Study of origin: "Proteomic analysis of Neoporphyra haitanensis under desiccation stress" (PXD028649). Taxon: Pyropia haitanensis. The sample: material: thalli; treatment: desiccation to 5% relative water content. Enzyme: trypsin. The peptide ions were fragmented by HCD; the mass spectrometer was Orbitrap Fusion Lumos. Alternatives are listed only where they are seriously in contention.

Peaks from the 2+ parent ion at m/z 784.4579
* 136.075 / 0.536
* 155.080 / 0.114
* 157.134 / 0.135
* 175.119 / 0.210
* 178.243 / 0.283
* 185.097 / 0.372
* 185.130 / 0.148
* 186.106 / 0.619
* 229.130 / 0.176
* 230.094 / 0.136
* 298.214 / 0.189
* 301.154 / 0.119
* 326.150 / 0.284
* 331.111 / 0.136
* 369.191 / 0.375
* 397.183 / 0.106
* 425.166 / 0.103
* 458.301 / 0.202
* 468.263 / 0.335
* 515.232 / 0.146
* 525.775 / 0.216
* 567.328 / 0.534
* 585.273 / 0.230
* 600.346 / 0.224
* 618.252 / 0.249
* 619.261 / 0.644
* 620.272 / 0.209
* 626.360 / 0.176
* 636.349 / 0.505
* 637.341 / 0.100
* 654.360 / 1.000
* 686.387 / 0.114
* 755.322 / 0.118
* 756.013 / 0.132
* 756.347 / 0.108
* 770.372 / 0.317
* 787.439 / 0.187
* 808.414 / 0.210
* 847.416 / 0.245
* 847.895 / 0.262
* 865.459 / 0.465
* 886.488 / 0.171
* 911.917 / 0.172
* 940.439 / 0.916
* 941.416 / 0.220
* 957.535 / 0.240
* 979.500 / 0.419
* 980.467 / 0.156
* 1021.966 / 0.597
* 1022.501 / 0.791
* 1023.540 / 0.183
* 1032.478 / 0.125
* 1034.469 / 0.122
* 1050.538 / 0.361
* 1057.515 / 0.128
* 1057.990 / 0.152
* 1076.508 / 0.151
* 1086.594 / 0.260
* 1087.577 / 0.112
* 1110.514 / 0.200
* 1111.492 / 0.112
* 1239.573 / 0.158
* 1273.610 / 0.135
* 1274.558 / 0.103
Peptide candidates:
1. ALLALEAVTNNPTIK	90%
PTMs: none | Monoisotopic mass: 1566.8981 Da | Precursor mass error: +2.0 ppm | Share of listed intensity explained: 10% | Cleavages seen: 8 of 14 | Source protein: Elongation factor Tu, chloroplastic (tufA, M9PQP5) | Termini: one end was not made by the enzyme
Identified fragments: y4 at 458.301, y6 at 686.387, y7 at 787.439, y9 at 957.535, y10 at 1086.594, y11²⁺ at 600.346, b2 at 185.130, b3 at 298.214, a2 at 157.134